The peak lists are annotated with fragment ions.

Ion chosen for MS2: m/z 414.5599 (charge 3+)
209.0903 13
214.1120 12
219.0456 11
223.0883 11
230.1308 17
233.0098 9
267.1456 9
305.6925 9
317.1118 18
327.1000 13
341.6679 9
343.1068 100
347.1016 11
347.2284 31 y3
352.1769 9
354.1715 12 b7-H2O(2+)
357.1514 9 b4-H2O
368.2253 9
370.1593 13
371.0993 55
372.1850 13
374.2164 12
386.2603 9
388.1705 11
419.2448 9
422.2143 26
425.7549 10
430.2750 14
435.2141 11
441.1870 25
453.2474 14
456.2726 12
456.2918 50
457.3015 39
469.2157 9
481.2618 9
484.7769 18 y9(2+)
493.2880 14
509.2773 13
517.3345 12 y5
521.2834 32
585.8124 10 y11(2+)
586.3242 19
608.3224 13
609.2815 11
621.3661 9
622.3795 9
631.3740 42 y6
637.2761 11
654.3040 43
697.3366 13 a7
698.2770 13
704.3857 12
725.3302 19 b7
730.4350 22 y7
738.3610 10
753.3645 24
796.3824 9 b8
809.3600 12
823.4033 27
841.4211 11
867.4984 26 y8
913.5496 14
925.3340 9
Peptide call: AAMTHVNAVSIK
Posterior probability: 99%
Modified residues: none | Molecular formula: C53H92N16O16S | Mass error: -1.5 ppm | Taxon: Caulobacter vibrioides | Measured neutral mass: 1240.658 Da

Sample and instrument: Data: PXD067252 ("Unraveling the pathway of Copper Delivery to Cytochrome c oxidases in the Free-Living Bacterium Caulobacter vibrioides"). The sample was prepared from Caulobacter vibrioides NA1000. Sample details: strain: NA1000; material: whole cells. Digestion of the proteins employed trypsin. The peptides were measured on timsTOF Pro.